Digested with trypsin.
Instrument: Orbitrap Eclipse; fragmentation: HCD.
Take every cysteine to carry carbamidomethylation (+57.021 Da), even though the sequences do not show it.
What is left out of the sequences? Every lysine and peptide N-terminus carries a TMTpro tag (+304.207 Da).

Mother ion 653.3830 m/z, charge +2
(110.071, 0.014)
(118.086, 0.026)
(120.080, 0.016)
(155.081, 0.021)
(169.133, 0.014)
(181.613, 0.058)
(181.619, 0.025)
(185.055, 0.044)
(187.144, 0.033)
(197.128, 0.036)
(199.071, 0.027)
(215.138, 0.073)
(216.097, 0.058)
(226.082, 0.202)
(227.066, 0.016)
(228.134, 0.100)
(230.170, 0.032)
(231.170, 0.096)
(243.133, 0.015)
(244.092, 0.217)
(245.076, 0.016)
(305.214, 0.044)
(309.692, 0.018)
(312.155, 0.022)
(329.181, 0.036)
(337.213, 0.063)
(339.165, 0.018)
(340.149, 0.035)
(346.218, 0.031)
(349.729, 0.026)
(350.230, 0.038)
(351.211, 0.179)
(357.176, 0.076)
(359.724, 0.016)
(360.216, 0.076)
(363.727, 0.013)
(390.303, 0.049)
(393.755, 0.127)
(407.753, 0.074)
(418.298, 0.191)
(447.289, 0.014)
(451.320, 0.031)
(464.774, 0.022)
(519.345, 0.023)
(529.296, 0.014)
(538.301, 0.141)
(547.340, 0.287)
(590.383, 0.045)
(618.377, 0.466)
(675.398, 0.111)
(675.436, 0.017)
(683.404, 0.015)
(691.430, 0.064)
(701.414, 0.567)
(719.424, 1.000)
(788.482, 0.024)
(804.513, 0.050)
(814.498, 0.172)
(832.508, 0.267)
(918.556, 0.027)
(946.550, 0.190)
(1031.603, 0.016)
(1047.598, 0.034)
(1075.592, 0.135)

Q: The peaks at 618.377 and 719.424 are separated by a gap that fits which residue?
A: The gap amounts to 101.047; the matching residue is threonine (T) at residue mass 101.048.

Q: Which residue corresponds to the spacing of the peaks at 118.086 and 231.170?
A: The separation is 113.084, consistent with leucine or isoleucine (L/I) at residue mass 113.084.

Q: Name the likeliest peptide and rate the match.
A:
1. LEATINELV - secure, 99%

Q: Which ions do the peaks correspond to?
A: 118.09 y1, 187.14 int TI-CO, 197.13 int TI-H2O, 215.14 int TI, 216.10 int NE-CO, 226.08 int NE-H2O, 228.13 int IN, 231.17 y2, 243.13 int EL, 244.09 int NE, 305.21 whole tag, 329.18 int TIN, 339.17 int INE-H2O, 357.18 int INE, 360.22 y3, 390.30 a1, 418.30 b1, 519.35 a2, 547.34 b2, 590.38 a3, 618.38 b3, 691.43 a4, 701.41 b4-H2O, 719.42 b4, 804.51 a5, 814.50 b5-H2O, 832.51 b5, 918.56 a6, 946.55 b6, 1047.60 a7, 1075.59 b7

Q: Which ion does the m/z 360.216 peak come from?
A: The ion at m/z 360.216 is y3, corresponding to the last 3 residues (ELV), charge 1+.

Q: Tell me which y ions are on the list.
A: y1, y2 and y3.

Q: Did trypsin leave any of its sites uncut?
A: The peptide contains none.